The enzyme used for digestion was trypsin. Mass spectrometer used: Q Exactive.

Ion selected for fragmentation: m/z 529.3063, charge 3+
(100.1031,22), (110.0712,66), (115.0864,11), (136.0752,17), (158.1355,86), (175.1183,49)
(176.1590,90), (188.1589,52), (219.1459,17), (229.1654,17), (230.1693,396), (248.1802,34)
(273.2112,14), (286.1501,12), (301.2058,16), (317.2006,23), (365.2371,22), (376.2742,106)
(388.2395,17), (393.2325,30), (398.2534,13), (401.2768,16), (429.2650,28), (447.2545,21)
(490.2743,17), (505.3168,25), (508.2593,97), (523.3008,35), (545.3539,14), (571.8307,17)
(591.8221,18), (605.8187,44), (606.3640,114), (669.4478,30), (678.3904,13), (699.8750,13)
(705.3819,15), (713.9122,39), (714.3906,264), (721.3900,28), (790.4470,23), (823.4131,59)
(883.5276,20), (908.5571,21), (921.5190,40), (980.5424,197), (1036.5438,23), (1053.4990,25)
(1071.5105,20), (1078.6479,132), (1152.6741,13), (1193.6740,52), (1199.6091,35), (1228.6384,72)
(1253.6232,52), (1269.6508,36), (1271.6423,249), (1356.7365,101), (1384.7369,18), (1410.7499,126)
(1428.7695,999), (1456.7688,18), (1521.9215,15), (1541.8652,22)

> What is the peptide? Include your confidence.
[+229.1629]-YDK[+229.1629]DTEK[+229.1629] (0.99)

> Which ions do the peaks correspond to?
376.27 (y1 +K[+229.1629]), 505.32 (y2 +E), 606.36 (y3 +T), 721.39 (y4 +D), 1078.65 (y5 +K[+229.1629]), 1193.67 (y6 +D), 393.23 (b1 +[+229.1629]-Y), 508.26 (b2 +D), 980.54 (b4 +K[+229.1629]D), 605.82 (b6^2 +TE), 365.24 (a1), 523.30 (precursor-H2O^3), 136.08 (imm. Y), 230.17 (intact tag)

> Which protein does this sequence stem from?
Protein kinase domain-containing protein (NEMVEDRAFT_v1g205307, A7S1E1), residues 60 to 66.

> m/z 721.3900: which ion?
Ion y4 is the peak at m/z 721.3900: the last 4 residues (DTEK), charge 1+.